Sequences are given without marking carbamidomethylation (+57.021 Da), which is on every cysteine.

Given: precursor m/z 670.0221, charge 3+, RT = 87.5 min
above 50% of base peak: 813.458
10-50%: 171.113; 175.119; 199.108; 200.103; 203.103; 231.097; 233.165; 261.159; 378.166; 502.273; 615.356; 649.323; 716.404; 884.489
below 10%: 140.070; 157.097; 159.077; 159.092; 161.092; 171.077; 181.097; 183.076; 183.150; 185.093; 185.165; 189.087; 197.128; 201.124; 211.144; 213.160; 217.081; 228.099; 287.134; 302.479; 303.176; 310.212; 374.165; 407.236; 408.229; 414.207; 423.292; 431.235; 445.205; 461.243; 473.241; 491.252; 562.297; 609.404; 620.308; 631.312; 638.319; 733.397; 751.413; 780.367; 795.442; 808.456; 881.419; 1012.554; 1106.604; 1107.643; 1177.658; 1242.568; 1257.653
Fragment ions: 159.077 -> int SA, 171.113 -> int PT-CO, 175.119 -> y1, 181.097 -> int PT-H2O, 199.108 -> int PT, 200.103 -> int AQ, 201.124 -> int LS, 203.103 -> a2, 231.097 -> b2, 233.165 -> int FL-CO, 261.159 -> int FL, 287.134 -> int SAQ, 303.176 -> y2, 374.165 -> int SSAQ, 378.166 -> b3, 407.236 -> y7 2+, 408.229 -> int FLF, 414.207 -> y3-NH3, 431.235 -> y3, 473.241 -> b4-H2O, 491.252 -> b4, 502.273 -> y4, 615.356 -> y5, 620.308 -> b5-H2O, 638.319 -> b5, 716.404 -> y6, 733.397 -> b6-H2O, 795.442 -> y7-H2O, 813.458 -> y7, 884.489 -> y8, 1012.554 -> y9, 1257.653 -> y12
Matches:
* TEFLFLSSAQAPTIAQQR	99%
Modifications: none
Mass error: +1.0 ppm
Share of listed intensity explained: 76%
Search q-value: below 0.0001
Protein: Phosphoenolpyruvate-protein phosphotransferase (ptsP, A0AAD3X1U0)
Precursor neutral mass: 2007.044 Da

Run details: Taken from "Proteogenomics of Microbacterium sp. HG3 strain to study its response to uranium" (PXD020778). The origin of the sample is Microbacterium sp. Conditions of this sample: strain: HG3. Digestion of the proteins employed trypsin. The instrument used was Q Exactive HF.